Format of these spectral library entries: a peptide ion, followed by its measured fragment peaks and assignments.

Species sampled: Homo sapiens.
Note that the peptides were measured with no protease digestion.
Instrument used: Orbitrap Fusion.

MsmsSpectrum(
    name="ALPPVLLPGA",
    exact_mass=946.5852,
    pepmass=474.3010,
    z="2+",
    peaks={86.0965: (22, "imm(L/I)"), 87.0442: 2, 90.0548: (7, "y1"), 101.0597: 1, 103.0755: 5, 126.0549: 2, 127.0868: (2, "int. PG-CO"), 132.1021: 2, 133.0859: 19, 147.0765: (5, "y2"), 147.1019: 7, 155.0818: (11, "int. PG"), 157.1339: (22, "a2"), 159.0766: 1, 167.1183: (3, "b2-H2O"), 169.1338: (4, "int. PV-CO"), 173.4831: 3, 177.1124: 29, 183.1494: (1, "int. LP-CO"), 185.1289: (11, "b2"), 185.1650: (2, "int. VL-CO"), 189.1240: 1, 191.1283: 4, 195.1130: (6, "int. PP"), 197.1288: (8, "int. PV"), 211.1449: (2, "int. LP"), 213.1607: (2, "int. VL"), 244.1296: (95, "y3"), 248.1246: 2, 253.1659: 1, 266.1873: 2, 282.1815: (2, "b3"), 293.1969: 2, 294.1820: (26, "int. PPV"), 310.2131: (10, "int. PVL"), 341.2188: 2, 357.2138: (17, "y4"), 379.2711: 12, 381.2498: (2, "int. LLPG"), 395.3015: 1, 407.2665: (41, "int. LPPV"), 423.2977: (3, "int. PVLL"), 424.2952: 1, 452.2477: 1, 457.3018: 45, 460.2908: (1, "b5-H2O"), 470.2987: (1, "y5"), 478.3036: (5, "b5"), 492.3551: 17, 520.3505: (78, "int. PPVLL"), 563.3933: (4, "a6"), 565.3439: 2, 587.3558: 2, 591.3881: (34, "b6"), 617.4045: (5, "int. PPVLLP"), 666.4197: (4, "y7"), 674.4245: 16, 676.4762: (5, "a7"), 700.4418: 1, 704.4712: (62, "b7"), 719.4156: 2, 745.4551: 3, 763.4717: (100, "y8"), 801.4872: 1}
)
Conf.: confident